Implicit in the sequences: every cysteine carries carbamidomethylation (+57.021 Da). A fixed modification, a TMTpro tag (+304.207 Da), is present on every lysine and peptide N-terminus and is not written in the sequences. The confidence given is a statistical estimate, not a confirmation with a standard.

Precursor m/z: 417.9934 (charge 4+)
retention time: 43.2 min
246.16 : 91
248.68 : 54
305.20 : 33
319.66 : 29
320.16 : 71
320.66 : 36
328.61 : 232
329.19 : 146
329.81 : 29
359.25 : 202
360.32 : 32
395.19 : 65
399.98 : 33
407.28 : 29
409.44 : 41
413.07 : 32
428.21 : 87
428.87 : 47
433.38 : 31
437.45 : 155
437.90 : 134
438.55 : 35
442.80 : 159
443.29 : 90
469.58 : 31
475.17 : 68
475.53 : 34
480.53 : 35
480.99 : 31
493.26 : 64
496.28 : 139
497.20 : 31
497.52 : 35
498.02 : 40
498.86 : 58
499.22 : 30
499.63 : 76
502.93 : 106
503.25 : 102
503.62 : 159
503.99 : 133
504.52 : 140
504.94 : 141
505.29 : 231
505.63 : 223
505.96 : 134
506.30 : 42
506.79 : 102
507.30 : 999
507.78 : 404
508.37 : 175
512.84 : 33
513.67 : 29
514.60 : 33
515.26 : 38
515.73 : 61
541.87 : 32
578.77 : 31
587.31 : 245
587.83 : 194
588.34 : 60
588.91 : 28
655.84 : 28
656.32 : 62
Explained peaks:
  246.16 y2
  328.61 y5++
  359.25 y3
  360.32 y3 isotope
  442.80 b2++
  496.28 y4
  497.20 y4 isotope
  507.30 b3++
  587.31 b4++
  656.32 y5
ID: FKECHLAR
P(correct): 99%
Mods: only the fixed ones | Molecular formula: C62[13C]14H123N17[15N]4O18S | Calculated monoisotopic mass: 1667.9427 Da | Precursor mass error: +1.1 ppm | Share of listed intensity explained: 34% | Cleavages seen: 5 of 7 | Precursor neutral mass: 1667.944 Da | Stretches of unproven order: F1-K2, A7-R8

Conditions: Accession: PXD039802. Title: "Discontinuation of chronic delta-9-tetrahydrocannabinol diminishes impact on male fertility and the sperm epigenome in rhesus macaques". organism=Macaca mulatta. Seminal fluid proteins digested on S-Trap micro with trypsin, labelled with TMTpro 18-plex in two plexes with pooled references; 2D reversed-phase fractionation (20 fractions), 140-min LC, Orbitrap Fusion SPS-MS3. For digestion, trypsin was used. Instrument: Orbitrap Fusion. Low-resolution MS/MS; allow 0.5 m/z on fragment masses.